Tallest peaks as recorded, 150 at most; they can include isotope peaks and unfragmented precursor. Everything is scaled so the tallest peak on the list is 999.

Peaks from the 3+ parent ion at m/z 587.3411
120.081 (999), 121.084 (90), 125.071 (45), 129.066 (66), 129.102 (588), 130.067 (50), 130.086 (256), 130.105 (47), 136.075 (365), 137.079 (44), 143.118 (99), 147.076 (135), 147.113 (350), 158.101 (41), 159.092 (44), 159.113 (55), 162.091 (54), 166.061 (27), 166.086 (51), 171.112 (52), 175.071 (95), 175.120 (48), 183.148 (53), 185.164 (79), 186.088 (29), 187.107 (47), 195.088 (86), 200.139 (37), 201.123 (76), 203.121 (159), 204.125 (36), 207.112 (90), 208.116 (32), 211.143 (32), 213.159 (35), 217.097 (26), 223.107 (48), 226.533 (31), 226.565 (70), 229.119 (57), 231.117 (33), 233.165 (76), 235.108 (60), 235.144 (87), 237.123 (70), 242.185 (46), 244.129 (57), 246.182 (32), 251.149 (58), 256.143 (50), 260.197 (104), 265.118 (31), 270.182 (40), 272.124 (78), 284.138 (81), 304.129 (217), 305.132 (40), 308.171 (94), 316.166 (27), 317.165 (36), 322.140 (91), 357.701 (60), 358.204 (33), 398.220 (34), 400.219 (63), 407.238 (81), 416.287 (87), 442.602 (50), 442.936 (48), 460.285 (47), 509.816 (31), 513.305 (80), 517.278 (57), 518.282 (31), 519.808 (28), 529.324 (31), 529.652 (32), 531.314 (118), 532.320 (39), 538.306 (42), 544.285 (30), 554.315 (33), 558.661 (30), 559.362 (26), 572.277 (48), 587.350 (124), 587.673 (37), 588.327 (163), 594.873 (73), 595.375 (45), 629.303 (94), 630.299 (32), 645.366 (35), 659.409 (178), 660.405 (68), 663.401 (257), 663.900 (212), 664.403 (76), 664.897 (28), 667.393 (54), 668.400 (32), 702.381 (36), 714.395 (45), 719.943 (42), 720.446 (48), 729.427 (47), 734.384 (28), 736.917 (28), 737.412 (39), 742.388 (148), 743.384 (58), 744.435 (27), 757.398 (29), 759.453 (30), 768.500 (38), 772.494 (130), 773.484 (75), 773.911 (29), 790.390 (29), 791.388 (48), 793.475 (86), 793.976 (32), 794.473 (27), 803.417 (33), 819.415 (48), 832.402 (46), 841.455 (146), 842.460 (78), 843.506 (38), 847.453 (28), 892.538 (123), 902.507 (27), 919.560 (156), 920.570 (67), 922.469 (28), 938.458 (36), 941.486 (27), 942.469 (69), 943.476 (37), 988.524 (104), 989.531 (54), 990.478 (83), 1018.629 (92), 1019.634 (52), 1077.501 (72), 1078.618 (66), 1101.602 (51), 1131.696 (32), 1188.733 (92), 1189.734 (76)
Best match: SSFIHGIVFLKDGVIK
Confidence: 99%
Also possible: none close
Modifications: none; Molecular formula: C84H134N20O21; Calculated monoisotopic mass: 1759.0032 Da; Precursor error: -1.0 ppm; Intensity explained: 61%; Cleavages seen: 13 of 15; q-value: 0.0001; Protein match: 1-deoxy-D-xylulose 5-phosphate reductoisomerase (dxr, H9UCY6); Location: 228-243; Observed mass: 1759.001 Da
Fragment annotation: 120.08 -> immonium F; 121.08 -> immonium F M+1; 129.10 -> y1-H2O; 130.09 -> y1-NH3; 130.11 -> y1-H2O M+1; 143.12 -> int. GI-CO; 147.08 -> a2; 147.11 -> y1; 171.11 -> int. GI; 175.07 -> b2; 185.16 -> int. IV-CO; 195.09 -> int. HG; 207.11 -> int. SF-CO; 208.12 -> int. SF-CO M+1; 213.16 -> int. IV; 217.10 -> int. SF-H2O; 235.11 -> int. SF; 242.19 -> y2-H2O; 244.13 -> int. KD; 251.15 -> int. IH; 260.20 -> y2; 270.18 -> int. GIV; 272.12 -> int. DGV; 304.13 -> b3-H2O; 305.13 -> b3-H2O M+1; 308.17 -> int. IHG; 322.14 -> b3; 398.22 -> int. FIH; 400.22 -> int. KDGV; 407.24 -> int. HGIV; 416.29 -> y4; 460.29 -> y8++; 509.82 -> y9++; 513.31 -> y5-H2O; 531.31 -> y5; 532.32 -> y5 M+1; 544.29 -> a5; 572.28 -> b5; 594.87 -> y11++; 595.38 -> y11++ M+1; 629.30 -> b6; 659.41 -> y6; 663.40 -> y12++; 663.90 -> y12++ M+1; 664.40 -> y12++ M+2; 714.40 -> a7; 719.94 -> y13++; 720.45 -> y13++ M+1; 742.39 -> b7; 772.49 -> y7; 793.48 -> y14++; 793.98 -> y14++ M+1; 794.47 -> y14++ M+2; 841.46 -> b8; 842.46 -> b8 M+1; 919.56 -> y8; 920.57 -> y8 M+1; 988.52 -> b9; 989.53 -> b9 M+1; 1018.63 -> y9; 1019.63 -> y9 M+1; 1101.60 -> b10; 1188.73 -> y11; 1189.73 -> y11 M+1

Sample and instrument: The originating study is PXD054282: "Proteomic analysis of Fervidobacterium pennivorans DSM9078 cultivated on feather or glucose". The sample was prepared from Fervidobacterium pennivorans DSM 9078. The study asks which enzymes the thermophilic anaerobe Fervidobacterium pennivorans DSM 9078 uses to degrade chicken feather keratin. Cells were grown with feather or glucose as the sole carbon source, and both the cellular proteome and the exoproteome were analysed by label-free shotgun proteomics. Sample conditions: strain: DSM 9078; genome: CP003260. Proteolysis: trypsin. Data acquired on Orbitrap Exploris 480.